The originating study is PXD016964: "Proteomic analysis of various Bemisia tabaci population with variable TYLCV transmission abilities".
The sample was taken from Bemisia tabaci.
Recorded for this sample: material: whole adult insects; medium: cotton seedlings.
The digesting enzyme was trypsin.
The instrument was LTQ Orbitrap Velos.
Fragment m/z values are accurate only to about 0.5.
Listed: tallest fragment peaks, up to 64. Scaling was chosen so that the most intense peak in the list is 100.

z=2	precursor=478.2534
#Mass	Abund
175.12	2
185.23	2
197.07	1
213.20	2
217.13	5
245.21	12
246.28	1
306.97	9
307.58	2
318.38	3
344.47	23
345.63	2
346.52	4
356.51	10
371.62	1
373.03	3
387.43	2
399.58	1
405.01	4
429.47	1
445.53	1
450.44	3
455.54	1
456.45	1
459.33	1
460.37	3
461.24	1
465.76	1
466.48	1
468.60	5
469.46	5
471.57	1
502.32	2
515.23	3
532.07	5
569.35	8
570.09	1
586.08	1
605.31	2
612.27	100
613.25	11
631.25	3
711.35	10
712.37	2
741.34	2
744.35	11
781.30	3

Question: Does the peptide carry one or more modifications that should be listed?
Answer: Nope.

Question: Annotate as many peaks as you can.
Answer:
m/z 217.13: a_2
m/z 245.21: b_2
m/z 306.97: y_6(2+)
m/z 344.47: b_3
m/z 356.51: y_7(2+)
m/z 387.43: y_3
m/z 405.01: y_8(2+)
m/z 469.46: parent-18(2+)
m/z 515.23: y_5
m/z 569.35: b_6
m/z 612.27: y_6
m/z 613.25: y_6 13C
m/z 711.35: y_7
m/z 712.37: y_7 13C
m/z 781.30: b_8

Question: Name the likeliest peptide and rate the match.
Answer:
#1 FPVPGAPDR | 0.99